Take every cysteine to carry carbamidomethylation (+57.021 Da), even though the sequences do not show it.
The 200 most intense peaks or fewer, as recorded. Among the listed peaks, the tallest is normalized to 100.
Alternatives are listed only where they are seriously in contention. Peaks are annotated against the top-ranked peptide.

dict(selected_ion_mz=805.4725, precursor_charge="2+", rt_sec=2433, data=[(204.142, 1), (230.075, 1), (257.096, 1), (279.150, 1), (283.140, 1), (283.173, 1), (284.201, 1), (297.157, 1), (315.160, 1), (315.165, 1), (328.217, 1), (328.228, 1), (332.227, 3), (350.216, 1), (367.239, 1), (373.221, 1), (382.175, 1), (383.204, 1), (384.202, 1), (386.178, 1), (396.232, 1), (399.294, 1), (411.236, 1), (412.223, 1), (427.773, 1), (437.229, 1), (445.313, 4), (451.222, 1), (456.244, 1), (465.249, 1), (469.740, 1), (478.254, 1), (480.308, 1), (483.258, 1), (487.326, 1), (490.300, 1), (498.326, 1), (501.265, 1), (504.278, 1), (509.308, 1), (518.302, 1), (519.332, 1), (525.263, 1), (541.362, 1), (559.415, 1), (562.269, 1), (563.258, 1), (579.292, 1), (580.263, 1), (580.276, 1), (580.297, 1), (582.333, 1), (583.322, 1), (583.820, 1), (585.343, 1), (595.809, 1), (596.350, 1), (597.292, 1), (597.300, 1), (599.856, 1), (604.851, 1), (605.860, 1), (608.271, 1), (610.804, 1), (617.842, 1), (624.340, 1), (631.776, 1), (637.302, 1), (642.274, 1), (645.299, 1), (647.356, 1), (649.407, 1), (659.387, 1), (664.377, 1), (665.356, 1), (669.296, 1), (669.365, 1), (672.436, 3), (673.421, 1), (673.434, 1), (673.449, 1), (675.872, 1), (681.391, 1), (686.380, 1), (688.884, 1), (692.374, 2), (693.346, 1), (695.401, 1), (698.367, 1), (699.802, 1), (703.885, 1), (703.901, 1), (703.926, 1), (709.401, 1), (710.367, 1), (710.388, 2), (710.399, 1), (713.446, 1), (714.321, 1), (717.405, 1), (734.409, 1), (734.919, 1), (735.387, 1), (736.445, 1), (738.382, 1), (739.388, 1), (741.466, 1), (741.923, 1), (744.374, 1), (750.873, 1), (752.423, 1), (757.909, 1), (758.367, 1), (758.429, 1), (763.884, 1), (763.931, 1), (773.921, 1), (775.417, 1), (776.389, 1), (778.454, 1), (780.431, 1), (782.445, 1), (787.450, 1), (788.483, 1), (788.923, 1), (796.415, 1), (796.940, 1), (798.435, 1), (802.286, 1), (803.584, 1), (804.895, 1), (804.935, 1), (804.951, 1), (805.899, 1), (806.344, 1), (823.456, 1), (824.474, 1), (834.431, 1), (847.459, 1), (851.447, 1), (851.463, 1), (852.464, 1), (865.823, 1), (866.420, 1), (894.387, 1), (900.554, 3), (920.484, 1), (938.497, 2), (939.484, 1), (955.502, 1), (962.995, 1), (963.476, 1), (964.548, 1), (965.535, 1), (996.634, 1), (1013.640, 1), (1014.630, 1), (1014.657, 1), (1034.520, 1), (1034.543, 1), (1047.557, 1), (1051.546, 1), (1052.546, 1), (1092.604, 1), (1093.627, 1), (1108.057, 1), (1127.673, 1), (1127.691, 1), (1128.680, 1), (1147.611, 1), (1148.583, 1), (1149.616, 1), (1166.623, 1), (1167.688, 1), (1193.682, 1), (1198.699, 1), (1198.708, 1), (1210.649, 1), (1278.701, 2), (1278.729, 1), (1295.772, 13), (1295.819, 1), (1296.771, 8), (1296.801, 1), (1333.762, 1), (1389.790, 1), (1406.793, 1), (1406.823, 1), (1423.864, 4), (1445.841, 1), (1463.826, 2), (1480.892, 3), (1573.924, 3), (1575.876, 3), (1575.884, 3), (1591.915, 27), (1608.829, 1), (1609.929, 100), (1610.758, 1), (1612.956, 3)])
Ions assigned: 332.227 y3 | 445.313 y4 | 672.436 y6 | 900.554 y8 | 1013.640 y9 | 1127.673 y10 | 1198.708 y11 | 599.856 y11^2+ | 1295.772 y12 | 1423.864 y13 | 1480.892 y14 | 315.165 b3 | 412.223 b4 | 483.258 b5 | 597.300 b6 | 710.388 b7 | 823.456 b8 | 938.497 b9 | 1052.546 b10 | 583.322 b11^2+ | 1278.701 b12 | 1406.793 b13 | 703.901 b13^2+ | 1463.826 b14 | 541.362 y5-NH3 | 1278.729 y12-NH3 | 1406.823 y13-NH3 | 703.926 y13-NH3^2+ | 297.157 b3-H2O | 465.249 b5-H2O | 579.292 b6-H2O | 580.276 b6-NH3 | 692.374 b7-H2O | 693.346 b7-NH3 | 920.484 b9-H2O | 1034.520 b10-H2O | 1147.611 b11-H2O | 1148.583 b11-NH3 | 1389.790 b13-NH3 | 695.401 b13-NH3^2+ | 1609.929 precursor | 283.140 internal PAN | 411.236 internal KPAN | 456.244 internal NIID | 509.308 internal PANII | 624.340 internal PANIID | 583.820 b11^2+ iso1 | 673.434 y6 iso1 | 1128.680 y10 iso1 | 1296.771 y12 iso1
Best match: EGKPANIIDNILKGK, 0.99
Modifications: none
Calculated monoisotopic mass: 1608.9199 Da
Precursor error: +6.5 ppm
Share of listed intensity explained: 64%
From protein: Elongation factor Ts (tsf, A0A3M7L7Q4)
Protein's organism: Chryseobacterium nematophagum
Neutral mass: 1608.930 Da

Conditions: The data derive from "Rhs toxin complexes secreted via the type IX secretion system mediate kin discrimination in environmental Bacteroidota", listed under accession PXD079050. The sample was sourced from Chryseobacterium nematophagum. The sample: material: culture supernatant (secreted proteins); time: overnight culture; extract: TCA precipitation. Proteins were proteolysed with trypsin. What were the spectra measured on? timsTOF HT.